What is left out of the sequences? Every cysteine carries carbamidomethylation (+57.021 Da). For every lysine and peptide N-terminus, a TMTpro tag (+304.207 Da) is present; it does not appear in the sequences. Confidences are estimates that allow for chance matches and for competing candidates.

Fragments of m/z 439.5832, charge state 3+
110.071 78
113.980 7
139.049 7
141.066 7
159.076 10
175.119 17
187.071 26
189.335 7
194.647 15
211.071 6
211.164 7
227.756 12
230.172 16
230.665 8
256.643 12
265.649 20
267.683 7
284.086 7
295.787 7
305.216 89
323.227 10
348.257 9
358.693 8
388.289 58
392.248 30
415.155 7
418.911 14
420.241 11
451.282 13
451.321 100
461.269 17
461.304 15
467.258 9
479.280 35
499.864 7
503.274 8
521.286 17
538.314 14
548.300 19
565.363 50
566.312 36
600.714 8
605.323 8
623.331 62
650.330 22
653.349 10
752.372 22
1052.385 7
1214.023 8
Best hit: SSSGENK 99%
Monoisotopic mass: 1315.7229 Da | Matched intensity: 53% | Backbone bonds with an ion: 6 of 6 | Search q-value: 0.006 | Neutral mass: 1315.728 Da | Order not fixed by the main ion series: none
Identified fragments: 451.321 y1 +K | 565.363 y2 +N | 392.248 b1 +S | 479.280 b2 +S | 566.312 b3 +S | 623.331 b4 +G | 752.372 b5 +E | 461.269 b2-18 | 548.300 b3-18 | 605.323 b4-18 | 451.282 a2 | 538.314 a3 | 159.076 internal GE-28 | 187.071 internal GE | 305.216 tag ion

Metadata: This sample is of Homo sapiens origin. Recorded for this sample: material: cells. Digestion: trypsin. These are HCD spectra.